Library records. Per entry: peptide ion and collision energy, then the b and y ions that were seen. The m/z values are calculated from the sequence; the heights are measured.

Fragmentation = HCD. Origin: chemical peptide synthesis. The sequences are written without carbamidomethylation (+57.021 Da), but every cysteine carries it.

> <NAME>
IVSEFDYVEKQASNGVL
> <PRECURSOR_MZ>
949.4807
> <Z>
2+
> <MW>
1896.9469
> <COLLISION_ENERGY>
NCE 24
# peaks
1685.80: 110 y15
1667.79: 40 b15
1610.77: 30 b14
1598.77: 30 y14
1496.73: 90 b13
1469.73: 130 y13
1409.69: 260 b12
1338.66: 150 b11
1322.66: 170 y12
1210.60: 60 b10
1207.63: 130 y11
1082.50: 100 b9
1044.57: 200 y10
953.46: 170 b8
945.50: 300 y9
883.93: 240 b16^2
854.39: 200 b7
843.40: 40 y15^2
834.40: 999 b15^2
816.46: 230 y8
805.89: 100 b14^2
748.87: 50 b13^2
705.35: 50 b12^2
691.33: 190 b6
688.36: 70 y7
669.83: 40 b11^2
576.30: 90 b5
560.30: 50 y6
489.27: 100 y5
429.23: 120 b4
402.23: 40 y4
300.19: 110 b3
288.19: 40 y3
231.17: 70 y2
213.16: 330 b2
132.10: 30 y1
END

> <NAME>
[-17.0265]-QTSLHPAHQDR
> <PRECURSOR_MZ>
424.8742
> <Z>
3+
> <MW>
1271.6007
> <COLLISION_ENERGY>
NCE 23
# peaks
723.35: 130 y6
718.35: 70 b7
626.30: 50 y5
581.29: 20 y10^2
555.26: 80 y4
550.26: 260 b5
549.75: 80 b10^2
530.77: 230 y9^2
487.25: 50 y8^2
430.71: 599 y7^2
428.21: 120 b8^2
418.20: 220 y3
413.20: 60 b4
362.18: 999 y6^2
313.65: 30 y5^2
300.12: 20 b3
290.15: 30 y2
278.14: 150 y4^2
213.09: 40 b2
175.12: 100 y1
END

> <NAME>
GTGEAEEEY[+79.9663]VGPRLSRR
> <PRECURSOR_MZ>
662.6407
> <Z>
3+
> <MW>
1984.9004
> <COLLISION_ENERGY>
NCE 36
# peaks
914.42: 480 y15^2
906.40: 40 b16^2
885.91: 120 y14^2
821.39: 999 y13^2
785.87: 569 y12^2
721.35: 659 y11^2
656.83: 420 y10^2
592.31: 310 y9^2
531.34: 40 y4
470.79: 120 y8^2
421.26: 170 y7^2
392.75: 50 y6^2
345.14: 100 b4
216.10: 30 b3
175.12: 559 y1
159.08: 490 b2
END

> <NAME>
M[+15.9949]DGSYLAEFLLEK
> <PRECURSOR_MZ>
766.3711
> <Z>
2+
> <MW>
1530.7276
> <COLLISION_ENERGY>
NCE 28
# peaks
1384.70: 90 y12
1269.67: 300 y11
1256.59: 20 b11
1212.65: 200 y10
1143.50: 50 b10
1125.62: 480 y9
1030.42: 30 b9
962.56: 719 y8
883.35: 50 b8
849.47: 999 y7
778.43: 380 y6
754.31: 40 b7
683.27: 120 b6
649.39: 260 y5
570.19: 100 b5
502.32: 170 y4
407.12: 300 b4
389.24: 270 y3
320.09: 200 b3
276.16: 180 y2
263.07: 599 b2
147.11: 120 y1
END

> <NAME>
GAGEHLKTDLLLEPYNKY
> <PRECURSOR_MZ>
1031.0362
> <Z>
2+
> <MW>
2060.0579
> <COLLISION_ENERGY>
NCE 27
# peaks
1751.90: 40 b16
1637.85: 60 b15
1609.88: 60 y13
1496.80: 120 y12
1474.79: 20 b14
1377.74: 759 b13
1368.70: 110 y11
1267.66: 30 y10
1248.69: 310 b12
1152.63: 90 y9
1135.61: 240 b11
1039.55: 80 y8
1022.53: 659 b10
1002.53: 10 y17^2
967.01: 60 y16^2
940.50: 240 b17^2
938.50: 20 y15^2
926.46: 110 y7
909.44: 160 b9
876.45: 90 b16^2
873.97: 160 y14^2
819.43: 40 b15^2
813.38: 150 y6
805.45: 20 y13^2
794.42: 40 b8
748.90: 10 y12^2
737.90: 70 b14^2
693.37: 160 b7
689.37: 70 b13^2
684.34: 999 y5
624.85: 30 b12^2
587.28: 40 y4
568.31: 30 b11^2
565.27: 430 b6
452.19: 210 b5
424.22: 150 y3
315.13: 10 b4
310.18: 170 y2
END

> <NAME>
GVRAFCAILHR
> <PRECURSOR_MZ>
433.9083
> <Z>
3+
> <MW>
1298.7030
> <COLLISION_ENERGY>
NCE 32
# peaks
988.54: 10 b9
875.46: 70 b8
769.41: 50 y6
762.37: 400 b7
691.33: 180 b6
609.38: 270 y5
572.31: 70 y9^2
538.35: 400 y4
531.30: 250 b5
425.26: 999 y3
384.24: 70 b4
381.69: 30 b7^2
346.17: 80 b6^2
313.20: 40 b3
312.18: 340 y2
269.68: 40 y4^2
266.16: 40 b5^2
213.13: 70 y3^2
175.12: 340 y1
157.10: 10 b2
156.59: 40 y2^2
END